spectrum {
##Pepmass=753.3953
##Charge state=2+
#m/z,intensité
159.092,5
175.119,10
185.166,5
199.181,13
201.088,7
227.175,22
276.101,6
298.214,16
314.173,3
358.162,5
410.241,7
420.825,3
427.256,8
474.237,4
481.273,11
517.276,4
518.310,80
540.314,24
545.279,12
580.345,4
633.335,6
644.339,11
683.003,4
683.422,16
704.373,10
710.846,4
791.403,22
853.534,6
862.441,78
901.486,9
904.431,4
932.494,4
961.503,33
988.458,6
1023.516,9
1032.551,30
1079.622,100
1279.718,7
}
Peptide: VGLGM(+15.99)AVASADPFVR
Conf.: 0.99
Elemental formula: C66H108N18O20S; Calculated monoisotopic mass: 1504.7708 Da; Matched intensity: 55%; Bond coverage: 8 of 14; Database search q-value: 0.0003
Annotated peaks:
* 518.310 = y4
* 862.441 = y8
* 961.503 = y9
* 1032.551 = y10
* 791.403 = y7
* 545.279 = b6
* 644.339 = b7
* 481.273 = b6-CH4SO
* 175.119 = y1
* 704.373 = y6
* 410.241 = b5-CH4SO
* 988.458 = b11
* 633.335 = y5
* 276.101 = int. GM(+15.99)A
* 517.276 = a6
* 580.345 = b7-CH4SO
* 474.237 = b5

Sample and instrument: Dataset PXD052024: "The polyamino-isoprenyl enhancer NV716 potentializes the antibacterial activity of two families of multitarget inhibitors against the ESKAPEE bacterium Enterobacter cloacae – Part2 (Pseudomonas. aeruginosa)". Species: Pseudomonas aeruginosa BWHPSA046. Sample conditions: strain: PAO1; material: total cell lysate; extract: streptavidin enrichment of desthiobiotin-clicked proteins. Digest: trypsin. Tandem mass spectra were obtained on Q Exactive Plus. Charge deconvolution was applied to those fragments whose charge was readable.